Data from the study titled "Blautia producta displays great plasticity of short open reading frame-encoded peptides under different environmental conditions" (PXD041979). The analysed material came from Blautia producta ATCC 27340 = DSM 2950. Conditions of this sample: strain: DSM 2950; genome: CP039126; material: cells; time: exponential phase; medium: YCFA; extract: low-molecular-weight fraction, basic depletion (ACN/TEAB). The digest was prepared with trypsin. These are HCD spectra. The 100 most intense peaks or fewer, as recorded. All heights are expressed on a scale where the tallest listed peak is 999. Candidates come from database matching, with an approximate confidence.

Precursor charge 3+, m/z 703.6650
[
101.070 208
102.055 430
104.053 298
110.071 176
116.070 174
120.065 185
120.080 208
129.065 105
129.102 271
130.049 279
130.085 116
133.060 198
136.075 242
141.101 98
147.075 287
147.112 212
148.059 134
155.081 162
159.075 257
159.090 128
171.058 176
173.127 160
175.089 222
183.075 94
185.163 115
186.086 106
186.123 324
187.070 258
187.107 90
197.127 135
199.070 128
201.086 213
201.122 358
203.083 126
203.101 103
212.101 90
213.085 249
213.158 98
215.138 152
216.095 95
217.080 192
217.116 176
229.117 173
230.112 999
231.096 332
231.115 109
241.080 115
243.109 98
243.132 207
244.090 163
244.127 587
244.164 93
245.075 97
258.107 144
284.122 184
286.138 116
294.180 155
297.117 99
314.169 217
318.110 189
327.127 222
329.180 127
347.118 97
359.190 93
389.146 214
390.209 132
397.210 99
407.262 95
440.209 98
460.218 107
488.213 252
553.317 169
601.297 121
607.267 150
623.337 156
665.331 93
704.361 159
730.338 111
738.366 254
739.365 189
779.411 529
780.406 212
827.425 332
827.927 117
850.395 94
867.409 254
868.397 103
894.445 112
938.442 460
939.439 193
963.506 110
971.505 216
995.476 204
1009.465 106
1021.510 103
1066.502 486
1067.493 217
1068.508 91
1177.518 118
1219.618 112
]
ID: MADAVIEANQGAAEDSEIFK
Reliability: firm
PTMs: none
Monoisotopic mass: 2107.9732 Da
Intensity explained: 32%
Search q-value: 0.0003
Protein: Small ribosomal subunit protein uS2 (rpsB, A0ABX6J8U9)
Location: 217-236
Observed mass: 2107.973 Da
Annotation: y10 at 1066.502 | y8 at 938.442 | imm(E) at 102.055 | imm(M) at 104.053 | y1-18 at 129.102 | y6 at 738.366 | y7 at 867.409 | b5 at 488.213 | a2 at 175.089 | IEA internal at 314.169 | b4 at 389.146 | y1 at 147.112 | imm(Q) at 101.070 | imm(F) at 120.080 | y8 iso1 at 939.439 | y6 iso1 at 739.365 | b3 at 318.110 | y5 at 623.337 | y2 at 294.180 | ADA internal at 258.107 | b2 at 203.083 | b6 at 601.297 | y11-17 at 1177.518 | y1-17 at 130.085 | DAV internal at 286.138 | b7 at 730.338 | a5 at 460.218 | y9 at 1009.465 | y3 at 407.262